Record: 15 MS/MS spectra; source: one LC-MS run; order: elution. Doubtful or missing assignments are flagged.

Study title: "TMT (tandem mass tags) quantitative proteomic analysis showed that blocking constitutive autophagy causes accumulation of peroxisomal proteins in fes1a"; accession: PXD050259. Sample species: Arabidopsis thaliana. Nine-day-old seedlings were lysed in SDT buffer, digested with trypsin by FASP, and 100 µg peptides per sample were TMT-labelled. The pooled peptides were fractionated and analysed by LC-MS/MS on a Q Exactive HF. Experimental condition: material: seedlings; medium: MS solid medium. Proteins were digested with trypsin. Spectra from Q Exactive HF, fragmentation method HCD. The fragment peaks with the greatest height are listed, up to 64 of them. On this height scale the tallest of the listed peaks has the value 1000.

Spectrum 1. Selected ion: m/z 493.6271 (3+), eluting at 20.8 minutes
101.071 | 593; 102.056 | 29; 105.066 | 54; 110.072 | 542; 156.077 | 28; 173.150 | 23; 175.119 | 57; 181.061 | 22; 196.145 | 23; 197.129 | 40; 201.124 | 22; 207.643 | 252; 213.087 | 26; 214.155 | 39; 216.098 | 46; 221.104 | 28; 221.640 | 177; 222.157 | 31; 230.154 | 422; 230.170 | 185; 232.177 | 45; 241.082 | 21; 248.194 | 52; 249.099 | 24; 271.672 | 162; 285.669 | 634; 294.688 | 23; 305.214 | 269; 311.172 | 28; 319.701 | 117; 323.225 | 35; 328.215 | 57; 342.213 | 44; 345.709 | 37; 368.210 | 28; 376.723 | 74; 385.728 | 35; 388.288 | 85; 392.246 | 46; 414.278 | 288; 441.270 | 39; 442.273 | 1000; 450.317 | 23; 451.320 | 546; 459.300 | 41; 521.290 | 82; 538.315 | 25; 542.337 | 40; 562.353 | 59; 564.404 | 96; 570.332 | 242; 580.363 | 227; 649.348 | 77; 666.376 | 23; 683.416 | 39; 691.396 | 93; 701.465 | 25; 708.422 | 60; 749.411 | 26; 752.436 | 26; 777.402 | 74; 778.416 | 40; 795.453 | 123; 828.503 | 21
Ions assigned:
101.07	Q immonium
102.06	E immonium
110.07	H immonium
201.12	internal-LS
216.10	internal-SQ
221.64	b1(2+)
285.67	b2(2+)
305.21	cleaved tag
342.21	b3(2+)
345.71	y3-H2O(2+)
376.72	b4-H2O(2+)
385.73	b4(2+)
414.28	a1
442.27	b1
451.32	y1
542.34	a2
562.35	y2-H2O
570.33	b2
580.36	y2
683.42	b3
691.40	y3-NH3
708.42	y3
752.44	b4-H2O
795.45	y4
Peptide call: [TMTpro]-HQLSQEK[TMTpro] with an M+1 precursor
Chance of being right: 90%
Alternatives: [TMTpro]-HQISQEK[TMTpro] with an M+1 precursor 5%
Elemental formula: C52[13C]14H110N14[15N]4O19; Theoretical neutral mass: 1476.8546 Da; Share of listed intensity explained: 67%; Neutral mass: 1477.859 Da (M+1 peak)

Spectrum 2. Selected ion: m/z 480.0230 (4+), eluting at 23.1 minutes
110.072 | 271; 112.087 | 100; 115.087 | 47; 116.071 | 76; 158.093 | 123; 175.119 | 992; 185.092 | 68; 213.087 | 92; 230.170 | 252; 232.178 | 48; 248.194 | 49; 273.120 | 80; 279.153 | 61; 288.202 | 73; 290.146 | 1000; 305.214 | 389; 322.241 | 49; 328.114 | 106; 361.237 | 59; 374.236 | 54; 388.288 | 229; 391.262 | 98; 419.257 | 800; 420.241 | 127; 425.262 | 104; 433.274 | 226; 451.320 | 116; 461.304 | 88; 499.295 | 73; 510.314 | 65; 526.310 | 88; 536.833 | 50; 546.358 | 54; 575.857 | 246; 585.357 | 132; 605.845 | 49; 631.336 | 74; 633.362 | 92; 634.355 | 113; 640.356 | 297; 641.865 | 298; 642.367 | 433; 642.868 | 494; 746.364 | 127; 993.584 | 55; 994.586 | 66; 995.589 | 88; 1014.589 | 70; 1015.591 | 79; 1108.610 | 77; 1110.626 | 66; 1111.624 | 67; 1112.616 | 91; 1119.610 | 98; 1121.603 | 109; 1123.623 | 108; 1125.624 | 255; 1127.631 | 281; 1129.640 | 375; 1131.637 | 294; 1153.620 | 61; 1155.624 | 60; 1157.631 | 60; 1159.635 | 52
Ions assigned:
110.07	H immonium
112.09	R-NH3 immonium
158.09	y1-NH3
175.12	y1
288.20	y2
305.21	cleaved tag
328.11	internal-PDD
391.26	a1
419.26	b1
425.26	y3
526.31	y4
536.83	y6(2+)
585.36	y7(2+)
631.34	b3
634.36	y8-NH3(2+)
640.36	y5
642.87	y8(2+)
746.36	b4
995.59	internal-PK[TMTpro]NTHL
Peptide call: [TMTpro]-NPDDPK[TMTpro]NTHLR with an M+2 precursor
Chance of being right: 99%
Elemental formula: C70[13C]14H137N21[15N]4O25; Theoretical neutral mass: 1914.0569 Da; Share of listed intensity explained: 42%; Neutral mass: 1916.063 Da (M+2 peak)

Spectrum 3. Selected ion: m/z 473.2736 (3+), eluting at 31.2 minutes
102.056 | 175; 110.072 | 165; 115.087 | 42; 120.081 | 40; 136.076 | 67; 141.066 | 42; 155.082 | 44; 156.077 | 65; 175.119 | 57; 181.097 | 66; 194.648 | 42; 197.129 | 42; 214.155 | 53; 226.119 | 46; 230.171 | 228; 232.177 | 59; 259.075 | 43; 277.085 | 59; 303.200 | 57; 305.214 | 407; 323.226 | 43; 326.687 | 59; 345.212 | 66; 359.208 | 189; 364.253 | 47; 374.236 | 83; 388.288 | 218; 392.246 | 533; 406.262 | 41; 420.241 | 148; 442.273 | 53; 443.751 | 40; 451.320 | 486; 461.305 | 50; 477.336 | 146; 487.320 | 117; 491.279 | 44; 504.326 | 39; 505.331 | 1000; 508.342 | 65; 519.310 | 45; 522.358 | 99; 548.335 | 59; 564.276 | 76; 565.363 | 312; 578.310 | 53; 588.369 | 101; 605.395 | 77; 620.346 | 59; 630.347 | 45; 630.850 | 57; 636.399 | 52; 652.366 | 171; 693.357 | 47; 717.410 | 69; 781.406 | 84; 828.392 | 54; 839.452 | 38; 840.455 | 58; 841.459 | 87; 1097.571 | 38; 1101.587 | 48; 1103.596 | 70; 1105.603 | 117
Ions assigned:
102.06	E immonium
259.08	internal-M[Oxidation]E-H2O
277.09	internal-M[Oxidation]E
305.21	cleaved tag
364.25	a1
392.25	b1
451.32	y1
477.34	a2
487.32	b2-H2O
505.33	b2
548.34	y2-NH3
565.36	y2
588.37	b3-CH4SO
636.40	y3
652.37	b3
717.41	b4-CH4SO
781.41	b4
Peptide call: [TMTpro]-SLM[Oxidation]EANK[TMTpro] with an M+1 precursor
Chance of being right: 99%
Elemental formula: C48[13C]14H107N11[15N]4O19S; Theoretical neutral mass: 1415.7939 Da; Share of listed intensity explained: 54%; Neutral mass: 1416.799 Da (M+1 peak)

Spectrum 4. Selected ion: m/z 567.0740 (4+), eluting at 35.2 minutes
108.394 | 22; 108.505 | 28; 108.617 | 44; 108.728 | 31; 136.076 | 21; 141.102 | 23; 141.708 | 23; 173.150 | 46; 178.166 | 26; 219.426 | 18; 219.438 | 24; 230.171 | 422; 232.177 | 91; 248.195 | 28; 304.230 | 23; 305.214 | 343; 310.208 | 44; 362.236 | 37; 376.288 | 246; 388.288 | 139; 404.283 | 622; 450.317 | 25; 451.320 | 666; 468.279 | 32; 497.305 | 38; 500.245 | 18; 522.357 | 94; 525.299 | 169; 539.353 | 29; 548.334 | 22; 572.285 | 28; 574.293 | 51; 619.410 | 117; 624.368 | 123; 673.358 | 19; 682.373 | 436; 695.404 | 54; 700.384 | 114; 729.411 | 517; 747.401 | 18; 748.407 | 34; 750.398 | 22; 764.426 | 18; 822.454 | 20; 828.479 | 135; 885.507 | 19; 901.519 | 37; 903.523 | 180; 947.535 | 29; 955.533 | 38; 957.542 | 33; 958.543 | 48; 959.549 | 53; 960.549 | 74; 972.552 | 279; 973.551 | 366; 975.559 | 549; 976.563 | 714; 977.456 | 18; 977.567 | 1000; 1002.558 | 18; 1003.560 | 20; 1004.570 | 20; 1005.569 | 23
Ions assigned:
136.08	Y immonium
305.21	cleaved tag
310.21	y3(2+)
362.24	b1
451.32	y1
497.31	a2
522.36	y2
525.30	b2
619.41	y3
624.37	b3
695.40	b4
764.43	b5-H2O
Peptide call: [TMTpro]-GYVASNSK[TMTpro]DDPAK[TMTpro] with an M+1 precursor
Chance of being right: 98%
Elemental formula: C81[13C]21H165N19[15N]6O31; Theoretical neutral mass: 2263.2630 Da; Share of listed intensity explained: 20%; Neutral mass: 2264.267 Da (M+1 peak)

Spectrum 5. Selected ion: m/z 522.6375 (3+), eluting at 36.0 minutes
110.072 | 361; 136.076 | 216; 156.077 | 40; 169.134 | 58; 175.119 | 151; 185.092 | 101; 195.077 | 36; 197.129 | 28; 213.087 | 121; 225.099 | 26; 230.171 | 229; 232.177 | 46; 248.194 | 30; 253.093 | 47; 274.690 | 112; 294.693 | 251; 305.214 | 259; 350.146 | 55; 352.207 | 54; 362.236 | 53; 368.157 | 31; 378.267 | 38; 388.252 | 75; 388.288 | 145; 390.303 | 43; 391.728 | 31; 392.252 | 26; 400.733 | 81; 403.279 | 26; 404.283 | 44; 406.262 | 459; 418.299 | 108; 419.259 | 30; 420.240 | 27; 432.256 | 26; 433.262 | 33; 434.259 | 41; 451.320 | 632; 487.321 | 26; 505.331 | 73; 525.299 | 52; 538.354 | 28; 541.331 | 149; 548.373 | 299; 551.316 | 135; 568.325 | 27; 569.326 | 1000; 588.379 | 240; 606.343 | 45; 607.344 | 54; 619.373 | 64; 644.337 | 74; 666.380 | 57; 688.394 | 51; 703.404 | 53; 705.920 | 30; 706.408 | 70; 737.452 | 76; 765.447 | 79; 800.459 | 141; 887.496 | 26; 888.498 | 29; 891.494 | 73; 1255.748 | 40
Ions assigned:
110.07	H immonium
136.08	Y immonium
169.13	internal-PV-CO
185.09	internal-PD-CO
197.13	internal-PV
213.09	internal-PD
225.10	internal-DH-CO
253.09	internal-DH
294.69	y2(2+)
305.21	cleaved tag
350.15	internal-PDH
352.21	y3(2+)
378.27	a1
391.73	y4-H2O(2+)
400.73	y4(2+)
406.26	b1
451.32	y1
541.33	a2
551.32	b2-H2O
569.33	b2
588.38	y2
666.38	b3
703.40	y3
737.45	a4
765.45	b4
800.46	y4
Peptide call: [TMTpro]-TYPVPDHK[TMTpro] with an M+1 precursor
Chance of being right: 99%
Elemental formula: C60[13C]14H115N13[15N]4O19; Theoretical neutral mass: 1563.8906 Da; Share of listed intensity explained: 66%; Neutral mass: 1564.891 Da (M+1 peak)

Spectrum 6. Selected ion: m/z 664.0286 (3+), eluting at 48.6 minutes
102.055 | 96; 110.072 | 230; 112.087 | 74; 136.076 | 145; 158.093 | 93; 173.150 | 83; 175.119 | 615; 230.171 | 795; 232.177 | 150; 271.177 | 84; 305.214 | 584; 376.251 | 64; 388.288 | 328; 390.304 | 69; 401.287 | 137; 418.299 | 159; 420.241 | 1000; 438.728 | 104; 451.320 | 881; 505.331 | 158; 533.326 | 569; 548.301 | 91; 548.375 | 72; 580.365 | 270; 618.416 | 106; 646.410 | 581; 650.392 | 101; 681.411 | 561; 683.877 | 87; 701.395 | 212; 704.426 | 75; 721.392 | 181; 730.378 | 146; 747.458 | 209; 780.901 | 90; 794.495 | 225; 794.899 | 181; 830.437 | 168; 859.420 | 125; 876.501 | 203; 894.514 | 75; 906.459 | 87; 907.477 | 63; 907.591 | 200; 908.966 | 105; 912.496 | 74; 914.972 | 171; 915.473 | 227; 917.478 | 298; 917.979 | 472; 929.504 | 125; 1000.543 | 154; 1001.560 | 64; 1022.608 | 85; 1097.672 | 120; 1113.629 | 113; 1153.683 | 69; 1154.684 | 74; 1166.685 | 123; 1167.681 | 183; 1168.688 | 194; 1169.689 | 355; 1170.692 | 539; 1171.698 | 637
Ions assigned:
102.06	E immonium
112.09	R-NH3 immonium
158.09	y1-NH3
175.12	y1
271.18	y2-NH3
305.21	cleaved tag
401.29	y3
438.73	b5(2+)
548.30	b2
683.88	y12-H2O(2+)
701.40	y6
721.39	y13(2+)
730.38	b11(2+)
794.90	b12(2+)
830.44	y7
859.42	b5-NH3
929.50	y8
1000.54	y9
1113.63	y10
Peptide call: [TMTpro]-NEGRDLAVEGNEIIR with an M+1 precursor
Chance of being right: 99%
Elemental formula: C77[13C]7H142N24[15N]2O29; Theoretical neutral mass: 1988.0612 Da; Share of listed intensity explained: 23%; Protein's organism: Arabidopsis thaliana; Neutral mass: 1989.064 Da (M+1 peak)

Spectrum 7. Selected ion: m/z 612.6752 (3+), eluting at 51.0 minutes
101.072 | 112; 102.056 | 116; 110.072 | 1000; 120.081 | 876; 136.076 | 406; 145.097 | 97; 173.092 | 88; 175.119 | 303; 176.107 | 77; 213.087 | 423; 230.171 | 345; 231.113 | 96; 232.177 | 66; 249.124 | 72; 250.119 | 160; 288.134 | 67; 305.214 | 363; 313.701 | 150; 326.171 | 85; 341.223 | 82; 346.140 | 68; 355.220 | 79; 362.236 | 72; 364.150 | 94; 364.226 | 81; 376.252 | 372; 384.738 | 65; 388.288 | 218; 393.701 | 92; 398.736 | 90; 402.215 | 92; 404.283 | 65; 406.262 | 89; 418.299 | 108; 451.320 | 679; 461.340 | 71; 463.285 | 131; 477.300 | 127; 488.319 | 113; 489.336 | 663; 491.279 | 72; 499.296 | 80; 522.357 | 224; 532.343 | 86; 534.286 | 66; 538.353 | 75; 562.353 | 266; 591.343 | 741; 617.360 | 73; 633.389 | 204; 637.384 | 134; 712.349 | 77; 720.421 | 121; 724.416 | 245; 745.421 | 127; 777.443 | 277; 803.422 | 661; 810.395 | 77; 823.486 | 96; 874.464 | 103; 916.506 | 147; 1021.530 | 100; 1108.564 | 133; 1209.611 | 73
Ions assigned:
101.07	Q immonium
102.06	E immonium
110.07	H immonium
120.08	F immonium
175.12	y1
305.21	cleaved tag
313.70	b3(2+)
346.14	internal-SFE-H2O
355.22	b4-H2O(2+)
364.15	internal-SFE
364.23	b4(2+)
376.25	b1
398.74	b5-H2O(2+)
461.34	a2
488.32	y4
489.34	b2
617.36	y5
745.42	y6
874.46	y7
1021.53	y8
1108.56	y9
1209.61	y10
Peptide call: [TMTpro]-ALHTSFEQETLVR with an M+1 precursor
Chance of being right: 99%
Elemental formula: C75[13C]7H132N20[15N]2O25; Theoretical neutral mass: 1833.9910 Da; Share of listed intensity explained: 41%; Neutral mass: 1835.004 Da (M+1 peak)

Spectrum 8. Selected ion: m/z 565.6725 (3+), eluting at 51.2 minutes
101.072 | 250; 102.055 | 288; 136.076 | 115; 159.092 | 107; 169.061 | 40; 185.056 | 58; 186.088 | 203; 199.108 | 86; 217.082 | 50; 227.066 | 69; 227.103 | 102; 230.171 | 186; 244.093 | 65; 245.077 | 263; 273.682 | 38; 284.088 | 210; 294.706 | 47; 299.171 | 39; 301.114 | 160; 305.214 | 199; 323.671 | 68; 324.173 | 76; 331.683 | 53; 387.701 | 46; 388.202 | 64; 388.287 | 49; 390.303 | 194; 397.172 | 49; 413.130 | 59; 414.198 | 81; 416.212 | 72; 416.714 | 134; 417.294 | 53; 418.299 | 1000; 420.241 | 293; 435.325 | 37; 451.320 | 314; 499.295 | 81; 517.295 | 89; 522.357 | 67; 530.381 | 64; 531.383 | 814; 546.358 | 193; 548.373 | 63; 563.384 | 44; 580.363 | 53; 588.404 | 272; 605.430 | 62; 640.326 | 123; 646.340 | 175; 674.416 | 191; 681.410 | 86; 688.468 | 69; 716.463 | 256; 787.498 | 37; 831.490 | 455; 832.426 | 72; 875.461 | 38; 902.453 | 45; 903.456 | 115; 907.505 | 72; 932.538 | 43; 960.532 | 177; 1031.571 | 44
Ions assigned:
101.07	Q immonium
102.06	E immonium
305.21	cleaved tag
390.30	a1
418.30	b1
451.32	y1
546.36	b2
580.36	y2
674.42	b3
681.41	y3
787.50	b4
907.51	y5
Peptide call: [TMTpro]-LQQLPETEK[TMTpro] with an M+1 precursor
Chance of being right: 99%
Elemental formula: C63[13C]14H130N14[15N]4O23; Theoretical neutral mass: 1692.9907 Da; Share of listed intensity explained: 32%; Neutral mass: 1693.996 Da (M+1 peak)

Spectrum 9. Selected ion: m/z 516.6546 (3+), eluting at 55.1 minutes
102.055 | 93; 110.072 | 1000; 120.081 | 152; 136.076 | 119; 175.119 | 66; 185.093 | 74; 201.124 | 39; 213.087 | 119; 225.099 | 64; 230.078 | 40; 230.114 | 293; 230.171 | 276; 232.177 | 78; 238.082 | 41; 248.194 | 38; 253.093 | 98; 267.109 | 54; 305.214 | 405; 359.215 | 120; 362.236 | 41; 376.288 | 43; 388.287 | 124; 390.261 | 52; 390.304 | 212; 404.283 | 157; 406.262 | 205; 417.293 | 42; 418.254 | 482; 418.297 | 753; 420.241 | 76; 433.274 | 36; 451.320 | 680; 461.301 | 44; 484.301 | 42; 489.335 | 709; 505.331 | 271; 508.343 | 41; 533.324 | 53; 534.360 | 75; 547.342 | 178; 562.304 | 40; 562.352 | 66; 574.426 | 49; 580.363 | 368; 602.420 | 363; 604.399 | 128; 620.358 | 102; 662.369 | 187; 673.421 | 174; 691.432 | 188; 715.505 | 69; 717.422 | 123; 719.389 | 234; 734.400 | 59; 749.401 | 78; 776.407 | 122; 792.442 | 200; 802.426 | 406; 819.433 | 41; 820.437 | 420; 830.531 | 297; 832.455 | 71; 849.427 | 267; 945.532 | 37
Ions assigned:
102.06	E immonium
110.07	H immonium
225.10	internal-DH-CO
253.09	internal-DH
267.11	internal-HE
305.21	cleaved tag
359.22	y3(2+)
390.30	a1
418.30	b1
451.32	y1
484.30	b6(2+)
489.34	b2
562.35	y2-H2O
574.43	a3
580.36	y2
602.42	b3
715.51	b4
717.42	y3
830.53	b5
832.46	y4
945.53	y5
Peptide call: [TMTpro]-IAILDHEK[TMTpro] with an M+1 precursor
Chance of being right: 99%
Elemental formula: C58[13C]14H121N13[15N]4O19; Theoretical neutral mass: 1545.9376 Da; Share of listed intensity explained: 49%; Protein's organism: Arabidopsis thaliana; Neutral mass: 1546.942 Da (M+1 peak)

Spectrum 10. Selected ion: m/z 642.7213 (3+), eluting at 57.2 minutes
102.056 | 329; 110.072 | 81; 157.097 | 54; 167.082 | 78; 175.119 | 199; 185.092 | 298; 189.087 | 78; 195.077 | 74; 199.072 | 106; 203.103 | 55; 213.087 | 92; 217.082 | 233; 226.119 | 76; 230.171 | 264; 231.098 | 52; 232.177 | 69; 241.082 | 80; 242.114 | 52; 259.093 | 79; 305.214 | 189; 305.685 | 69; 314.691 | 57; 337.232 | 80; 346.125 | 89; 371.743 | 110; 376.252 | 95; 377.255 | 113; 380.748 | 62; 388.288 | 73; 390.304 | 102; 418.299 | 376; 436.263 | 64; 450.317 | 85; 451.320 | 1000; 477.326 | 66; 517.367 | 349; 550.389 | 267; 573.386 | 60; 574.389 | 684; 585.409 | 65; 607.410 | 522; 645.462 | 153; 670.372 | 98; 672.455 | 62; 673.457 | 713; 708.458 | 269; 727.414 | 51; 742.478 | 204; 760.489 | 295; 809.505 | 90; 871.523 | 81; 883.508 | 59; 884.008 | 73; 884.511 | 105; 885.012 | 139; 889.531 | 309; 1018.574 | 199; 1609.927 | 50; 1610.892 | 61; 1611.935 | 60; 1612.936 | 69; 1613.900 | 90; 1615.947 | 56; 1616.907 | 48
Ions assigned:
102.06	E immonium
305.21	cleaved tag
346.13	internal-EDT
390.30	a1
418.30	b1
451.32	y1
517.37	b2
550.39	y2
607.41	y3
Peptide call: [TMTpro]-LVEDTWRIGVK[TMTpro] with an M+2 precursor
Chance of being right: 25%
Alternatives: [TMTpro]-NK[TMTpro]TEEEIALLR with an M+2 precursor 20%
Neutral mass: 1925.142 Da (M+2 peak)

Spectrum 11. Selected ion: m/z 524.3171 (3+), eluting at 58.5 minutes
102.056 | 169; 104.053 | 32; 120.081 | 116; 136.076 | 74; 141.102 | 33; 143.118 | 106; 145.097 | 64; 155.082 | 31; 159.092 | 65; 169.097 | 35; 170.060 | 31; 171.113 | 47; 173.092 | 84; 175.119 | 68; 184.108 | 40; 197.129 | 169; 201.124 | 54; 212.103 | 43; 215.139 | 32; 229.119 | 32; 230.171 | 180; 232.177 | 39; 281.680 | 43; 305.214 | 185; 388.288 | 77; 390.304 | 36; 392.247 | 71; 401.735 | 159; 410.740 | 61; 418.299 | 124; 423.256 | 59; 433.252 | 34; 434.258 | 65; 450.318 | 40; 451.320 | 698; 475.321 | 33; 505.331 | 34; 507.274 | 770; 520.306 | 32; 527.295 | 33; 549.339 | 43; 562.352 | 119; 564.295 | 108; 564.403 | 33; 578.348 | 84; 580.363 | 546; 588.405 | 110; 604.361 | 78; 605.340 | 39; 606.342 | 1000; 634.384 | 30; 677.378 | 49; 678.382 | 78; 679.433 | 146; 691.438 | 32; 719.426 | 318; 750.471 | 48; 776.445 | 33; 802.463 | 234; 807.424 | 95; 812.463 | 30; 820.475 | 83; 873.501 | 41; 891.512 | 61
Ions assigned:
102.06	E immonium
143.12	internal-AV-CO
145.10	internal-TA-CO
155.08	internal-TA-H2O
171.11	internal-AV
173.09	internal-TA
197.13	internal-LT-H2O
201.12	internal-VE-CO
215.14	internal-LT
229.12	internal-VE
281.68	y2-H2O(2+)
305.21	cleaved tag
392.25	b1
451.32	y1
507.27	b2
562.35	y2-H2O
578.35	a3
580.36	y2
606.34	b3
679.43	y3
719.43	b4
750.47	y4
802.46	b5-H2O
820.48	b5
873.50	b6-H2O
891.51	b6
Peptide call: [TMTpro]-SDVLTAVEK[TMTpro] with an M+1 precursor
Chance of being right: 99%
Elemental formula: C57[13C]14H122N12[15N]4O22; Theoretical neutral mass: 1568.9271 Da; Share of listed intensity explained: 69%; Neutral mass: 1569.929 Da (M+1 peak)

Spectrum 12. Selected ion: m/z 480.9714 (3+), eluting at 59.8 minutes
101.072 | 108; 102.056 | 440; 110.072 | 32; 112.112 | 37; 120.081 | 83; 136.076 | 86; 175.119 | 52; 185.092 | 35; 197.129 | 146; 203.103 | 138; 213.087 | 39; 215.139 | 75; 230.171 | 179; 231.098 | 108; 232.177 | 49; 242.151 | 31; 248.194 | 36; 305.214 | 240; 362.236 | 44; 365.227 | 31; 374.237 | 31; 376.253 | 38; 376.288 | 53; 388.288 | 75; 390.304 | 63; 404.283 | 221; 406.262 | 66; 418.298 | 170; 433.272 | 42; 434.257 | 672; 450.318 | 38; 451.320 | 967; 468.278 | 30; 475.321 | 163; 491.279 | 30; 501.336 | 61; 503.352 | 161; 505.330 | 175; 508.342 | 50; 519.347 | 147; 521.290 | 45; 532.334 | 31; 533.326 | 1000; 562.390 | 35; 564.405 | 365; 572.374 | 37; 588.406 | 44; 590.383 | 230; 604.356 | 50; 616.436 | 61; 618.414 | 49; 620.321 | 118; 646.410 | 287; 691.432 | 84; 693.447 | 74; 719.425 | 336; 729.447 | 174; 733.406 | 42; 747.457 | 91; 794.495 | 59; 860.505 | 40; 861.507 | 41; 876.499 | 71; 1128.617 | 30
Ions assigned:
102.06	E immonium
197.13	internal-IT-H2O
203.10	internal-TE-CO
213.09	internal-TE-H2O
215.14	internal-IT
231.10	internal-TE
305.21	cleaved tag
406.26	a1
434.26	b1
451.32	y1
505.33	a2
533.33	b2
564.41	y2
618.41	a3
646.41	b3
693.45	y3
729.45	b4-H2O
747.46	b4
794.50	y4
876.50	b5
Peptide call: [TMTpro]-EVITELK[TMTpro] with an M+1 precursor
Chance of being right: 75%
Alternatives: [TMTpro]-EVLTELK[TMTpro] with an M+1 precursor 25%
Neutral mass: 1439.892 Da (M+1 peak)

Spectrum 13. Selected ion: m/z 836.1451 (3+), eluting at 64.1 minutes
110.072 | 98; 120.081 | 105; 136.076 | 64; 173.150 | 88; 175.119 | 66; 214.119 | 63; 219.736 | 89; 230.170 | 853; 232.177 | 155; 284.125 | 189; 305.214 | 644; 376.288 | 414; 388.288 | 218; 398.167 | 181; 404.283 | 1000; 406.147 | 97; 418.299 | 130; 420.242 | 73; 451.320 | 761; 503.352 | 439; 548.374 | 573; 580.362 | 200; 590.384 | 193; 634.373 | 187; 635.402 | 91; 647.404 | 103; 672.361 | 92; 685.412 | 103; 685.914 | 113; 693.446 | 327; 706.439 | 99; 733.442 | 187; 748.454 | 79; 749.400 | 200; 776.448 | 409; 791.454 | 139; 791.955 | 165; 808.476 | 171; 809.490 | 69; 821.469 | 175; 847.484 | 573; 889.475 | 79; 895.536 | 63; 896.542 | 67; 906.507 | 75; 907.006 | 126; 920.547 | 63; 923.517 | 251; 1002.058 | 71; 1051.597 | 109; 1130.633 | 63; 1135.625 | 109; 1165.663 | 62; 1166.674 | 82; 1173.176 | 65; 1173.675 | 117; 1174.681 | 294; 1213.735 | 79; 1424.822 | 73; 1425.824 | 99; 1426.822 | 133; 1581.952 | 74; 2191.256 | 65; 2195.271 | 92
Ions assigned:
120.08	F immonium
305.21	cleaved tag
376.29	a1
404.28	b1
451.32	y1
503.35	b2
580.36	y2
590.38	b3
647.40	b4
685.41	y6(2+)
685.91	y6(2+) isotope
693.45	y3
748.45	a5
776.45	b5
791.45	y8(2+)
791.96	y8(2+) isotope
808.48	y4
923.52	b6
Peptide call: [TMTpro]-VVSGEFPDEK[TMTpro]DLEK[TMTpro] with an M+2 precursor
Chance of being right: 99%
Elemental formula: C94[13C]21H185N19[15N]6O35; Theoretical neutral mass: 2503.3992 Da; Share of listed intensity explained: 46%; Protein's organism: Arabidopsis thaliana; Neutral mass: 2505.413 Da (M+2 peak)

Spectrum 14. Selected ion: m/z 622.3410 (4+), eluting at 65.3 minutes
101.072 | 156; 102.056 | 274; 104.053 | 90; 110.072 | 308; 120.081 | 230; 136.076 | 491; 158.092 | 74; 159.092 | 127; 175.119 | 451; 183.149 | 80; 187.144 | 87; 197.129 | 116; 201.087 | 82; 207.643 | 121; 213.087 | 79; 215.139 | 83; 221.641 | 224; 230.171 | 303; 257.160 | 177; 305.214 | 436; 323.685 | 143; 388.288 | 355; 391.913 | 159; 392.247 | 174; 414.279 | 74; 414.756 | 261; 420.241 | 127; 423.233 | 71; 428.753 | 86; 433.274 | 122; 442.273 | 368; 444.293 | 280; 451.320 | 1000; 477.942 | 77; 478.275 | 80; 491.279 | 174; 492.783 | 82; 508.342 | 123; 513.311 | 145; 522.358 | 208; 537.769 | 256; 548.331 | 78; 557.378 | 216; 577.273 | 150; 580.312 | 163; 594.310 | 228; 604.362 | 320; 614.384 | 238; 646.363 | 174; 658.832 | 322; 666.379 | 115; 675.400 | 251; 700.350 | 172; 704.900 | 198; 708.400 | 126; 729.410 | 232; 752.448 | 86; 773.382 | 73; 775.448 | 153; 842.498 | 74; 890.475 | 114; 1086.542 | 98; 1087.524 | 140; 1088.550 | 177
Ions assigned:
102.06	E immonium
104.05	M immonium
110.07	H immonium
136.08	Y immonium
158.09	y1-NH3
175.12	y1
221.64	b1(2+)
257.16	b2(2+)
305.21	cleaved tag
391.91	b5(3+)
392.25	b5(3+) isotope
414.28	a1
442.27	b1
444.29	y4
477.94	b7(3+)
478.28	b7(3+) isotope
513.31	b2
557.38	y5
775.45	y7
890.48	y8
Peptide call: [TMTpro]-HALK[TMTpro]DEEYDSMLGIVR with an M+2 precursor
Chance of being right: 99%
Elemental formula: C97[13C]14H180N24[15N]4O33S; Theoretical neutral mass: 2483.3339 Da; Share of listed intensity explained: 36%; Protein's organism: Arabidopsis thaliana; Neutral mass: 2485.335 Da (M+2 peak)

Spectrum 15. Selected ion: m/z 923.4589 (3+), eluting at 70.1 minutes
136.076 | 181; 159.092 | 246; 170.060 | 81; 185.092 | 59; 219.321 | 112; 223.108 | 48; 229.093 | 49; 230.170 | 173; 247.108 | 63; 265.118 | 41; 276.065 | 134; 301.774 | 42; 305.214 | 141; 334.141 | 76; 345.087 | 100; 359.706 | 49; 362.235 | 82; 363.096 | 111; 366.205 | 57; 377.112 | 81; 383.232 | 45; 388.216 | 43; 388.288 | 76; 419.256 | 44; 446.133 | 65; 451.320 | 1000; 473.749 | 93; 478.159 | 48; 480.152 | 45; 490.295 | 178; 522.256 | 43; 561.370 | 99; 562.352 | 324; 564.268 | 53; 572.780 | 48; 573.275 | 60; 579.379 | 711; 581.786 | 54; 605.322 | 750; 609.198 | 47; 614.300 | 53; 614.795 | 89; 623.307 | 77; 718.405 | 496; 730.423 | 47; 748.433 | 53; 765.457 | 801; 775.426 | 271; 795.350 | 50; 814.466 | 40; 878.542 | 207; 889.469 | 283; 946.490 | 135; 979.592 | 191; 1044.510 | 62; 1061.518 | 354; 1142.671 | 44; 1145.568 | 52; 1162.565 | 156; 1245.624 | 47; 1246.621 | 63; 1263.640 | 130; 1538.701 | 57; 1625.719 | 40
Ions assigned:
136.08	Y immonium
159.09	W immonium
229.09	internal-GNG
247.11	internal-YT-H2O
265.12	internal-YT
276.07	internal-C[Carbamidomethyl]D
305.21	cleaved tag
345.09	internal-C[Carbamidomethyl]DS-H2O
362.24	b1
363.10	internal-C[Carbamidomethyl]DS
377.11	internal-TC[Carbamidomethyl]D
383.23	y3(2+)
419.26	b2
451.32	y1
478.16	internal-DTTC[Carbamidomethyl]
490.30	b3
561.37	y2-H2O
562.35	y2-NH3
579.38	y2
605.32	b4
718.41	b5
748.43	y3-NH3
765.46	y3
775.43	b6
878.54	y4
889.47	b7
946.49	b8
979.59	y5
1061.52	b9
1162.57	b10
Peptide call: [TMTpro]-GGADLGNGDTTC[Carbamidomethyl]DSYTLWQK[TMTpro] with an M+1 precursor
Chance of being right: 99%
Elemental formula: C106[13C]14H185N27[15N]4O41S; Theoretical neutral mass: 2766.3416 Da; Share of listed intensity explained: 77%; Neutral mass: 2767.355 Da (M+1 peak)